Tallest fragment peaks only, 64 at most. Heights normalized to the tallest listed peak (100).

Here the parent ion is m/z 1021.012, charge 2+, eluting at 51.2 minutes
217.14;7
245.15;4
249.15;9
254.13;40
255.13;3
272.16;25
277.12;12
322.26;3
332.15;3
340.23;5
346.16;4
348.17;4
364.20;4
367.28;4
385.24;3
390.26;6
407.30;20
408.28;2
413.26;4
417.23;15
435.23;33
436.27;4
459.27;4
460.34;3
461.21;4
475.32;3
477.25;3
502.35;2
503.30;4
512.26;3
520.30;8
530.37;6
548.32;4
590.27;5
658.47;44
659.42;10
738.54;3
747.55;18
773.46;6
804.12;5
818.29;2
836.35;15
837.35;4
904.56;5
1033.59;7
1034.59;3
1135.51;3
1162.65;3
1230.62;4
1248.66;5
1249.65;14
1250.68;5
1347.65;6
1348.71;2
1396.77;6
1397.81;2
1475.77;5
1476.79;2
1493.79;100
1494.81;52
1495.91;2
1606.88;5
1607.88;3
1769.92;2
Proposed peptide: ASIYIPFSEQ(+0.98)MDPTTLVK
Est. probability: 98%
Lower-ranked matches: n/a
Chemical formula: C93H145N19O30S | Calculated mass: 2040.0125 Da | Bond coverage: 11 of 17 | Protein: SLH domain-containing protein (Ccel_3398, B8I1Q1) | Precursor neutral mass: 2040.009 Da | Order not fixed by the main ion series: A1-I3, P13-T14, T15-K18
Ion assignments: 1493.79 = y13, 1494.81 = y13 13C, 658.47 = y6, 254.13 = b3-18, 435.23 = b4, 272.16 = b3, 407.30 = a4, 747.55 = y13^2, 417.23 = b4-18, 1249.65 = y11, 659.42 = y6 13C, 520.30 = a5, 1033.59 = y9, 773.46 = y7, 530.37 = b5-18, 1396.77 = y12, 1475.77 = y13-18, 904.56 = y8, 804.12 = y14^2, 1606.88 = y14, 548.32 = b5, 436.27 = b4 13C, 1034.59 = y9 13C, 1607.88 = y14 13C, 1162.65 = y10, 460.34 = y4, 1769.92 = y15, 1397.81 = y12 13C

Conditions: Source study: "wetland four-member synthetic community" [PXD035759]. Conditions of this sample: organism: Ruminiclostridium cellulolyticum + Desulfovibrio vulgaris + Methanospirillum hungatei + Methanosaeta concilii; strain: H10 + Hildenborough + JF-1 + GP6; material: cells (quad-culture cell pellet); medium: modified VM medium with 10 g/L cellulose. Protease: trypsin. Tandem mass spectra were obtained on LTQ Orbitrap Elite by means of HCD fragmentation. Fragment tolerance: 0.5 m/z.